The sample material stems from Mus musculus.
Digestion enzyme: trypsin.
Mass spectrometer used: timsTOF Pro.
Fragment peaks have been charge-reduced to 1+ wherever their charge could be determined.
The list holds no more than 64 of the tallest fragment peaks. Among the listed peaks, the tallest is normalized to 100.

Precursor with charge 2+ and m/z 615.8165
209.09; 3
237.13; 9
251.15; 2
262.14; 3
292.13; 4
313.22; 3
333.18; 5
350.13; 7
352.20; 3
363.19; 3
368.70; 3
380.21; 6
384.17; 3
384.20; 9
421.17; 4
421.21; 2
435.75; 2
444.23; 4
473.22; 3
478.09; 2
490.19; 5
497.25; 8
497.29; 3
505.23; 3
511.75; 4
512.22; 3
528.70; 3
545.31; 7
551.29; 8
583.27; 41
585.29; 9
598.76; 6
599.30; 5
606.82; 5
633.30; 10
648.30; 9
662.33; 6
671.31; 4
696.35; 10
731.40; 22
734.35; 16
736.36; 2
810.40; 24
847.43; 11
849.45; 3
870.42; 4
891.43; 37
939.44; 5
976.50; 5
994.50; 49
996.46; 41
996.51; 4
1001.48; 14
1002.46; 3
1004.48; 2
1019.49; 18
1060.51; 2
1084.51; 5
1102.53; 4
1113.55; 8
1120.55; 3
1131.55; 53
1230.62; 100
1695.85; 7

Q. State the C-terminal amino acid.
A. Lysine, i.e. K.

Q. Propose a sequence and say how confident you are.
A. VHFLTHYADK
Confidence: confident
Runners-up: n/a

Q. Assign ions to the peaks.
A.
m/z 237.13: b2
m/z 262.14: y2
m/z 333.18: y3
m/z 350.13: internal-YAD
m/z 352.20: internal-LTH
m/z 384.20: b3
m/z 473.22: internal-THYA
m/z 497.29: b4
m/z 606.82: parent-H2O++
m/z 633.30: y5
m/z 734.35: y6
m/z 847.43: y7
m/z 976.50: y8-H2O
m/z 994.50: y8
m/z 1084.51: b9
m/z 1113.55: y9-H2O
m/z 1131.55: y9
m/z 1230.62: parent

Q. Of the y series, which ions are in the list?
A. y2, y3, y5, y6, y7, y8 and y9.

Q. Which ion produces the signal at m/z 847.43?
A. Ion: y7. m/z: 847.43. Corresponds to the last 7 residues (LTHYADK), charge 1+.